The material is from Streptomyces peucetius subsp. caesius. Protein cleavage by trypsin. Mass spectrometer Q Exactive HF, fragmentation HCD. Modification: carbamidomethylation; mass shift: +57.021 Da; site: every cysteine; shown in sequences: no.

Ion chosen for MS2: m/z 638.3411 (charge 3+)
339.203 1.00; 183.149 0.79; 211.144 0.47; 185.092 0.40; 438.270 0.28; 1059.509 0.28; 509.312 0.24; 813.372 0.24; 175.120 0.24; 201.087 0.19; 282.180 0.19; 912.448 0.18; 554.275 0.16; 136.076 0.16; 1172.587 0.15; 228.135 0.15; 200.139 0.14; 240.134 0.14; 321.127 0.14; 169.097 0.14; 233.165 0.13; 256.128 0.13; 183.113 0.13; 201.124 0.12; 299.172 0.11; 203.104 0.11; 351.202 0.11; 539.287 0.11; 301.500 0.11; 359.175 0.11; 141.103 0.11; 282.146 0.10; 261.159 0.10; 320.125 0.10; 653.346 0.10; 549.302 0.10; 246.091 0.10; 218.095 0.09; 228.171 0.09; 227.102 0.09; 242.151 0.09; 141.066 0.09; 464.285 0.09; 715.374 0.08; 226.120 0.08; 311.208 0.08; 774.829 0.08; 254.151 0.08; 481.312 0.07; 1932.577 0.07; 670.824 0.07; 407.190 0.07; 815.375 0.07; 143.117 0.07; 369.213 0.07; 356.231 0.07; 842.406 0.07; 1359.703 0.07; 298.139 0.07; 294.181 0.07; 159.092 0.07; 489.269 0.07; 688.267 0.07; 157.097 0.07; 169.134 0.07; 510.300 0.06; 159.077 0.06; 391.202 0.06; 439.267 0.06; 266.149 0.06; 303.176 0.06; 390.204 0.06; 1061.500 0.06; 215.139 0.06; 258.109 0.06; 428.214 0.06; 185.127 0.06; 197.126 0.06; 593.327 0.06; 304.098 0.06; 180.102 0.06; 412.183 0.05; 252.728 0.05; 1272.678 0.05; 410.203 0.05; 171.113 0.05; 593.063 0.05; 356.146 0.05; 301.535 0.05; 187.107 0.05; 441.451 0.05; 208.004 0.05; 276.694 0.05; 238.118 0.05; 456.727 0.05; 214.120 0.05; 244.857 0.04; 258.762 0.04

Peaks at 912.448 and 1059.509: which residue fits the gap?
The residue matching the gap of 147.061 is phenylalanine (F), residue mass 147.068.

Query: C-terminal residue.
Arginine, written R.

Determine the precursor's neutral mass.
(m/z − 1.00728) × 3 = 1912.001 Da.

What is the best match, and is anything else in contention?
TTAPLASVLFVCVHNAGR
Probability: 99%

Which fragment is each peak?
175.120 = y1, 185.092 = b2-H2O, 203.104 = b2, 256.128 = b3-H2O, 303.176 = y3, 407.190 = y7 2+, 456.727 = y8 2+, 554.275 = y5, 653.346 = y6, 715.374 = y13 2+, 813.372 = y7, 912.448 = y8, 1059.509 = y9, 1172.587 = y10

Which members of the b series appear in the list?
b2.

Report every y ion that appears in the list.
y1, y3, y5, y6, y7, y8, y9, y10 and y13.

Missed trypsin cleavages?
Missed sites: 0.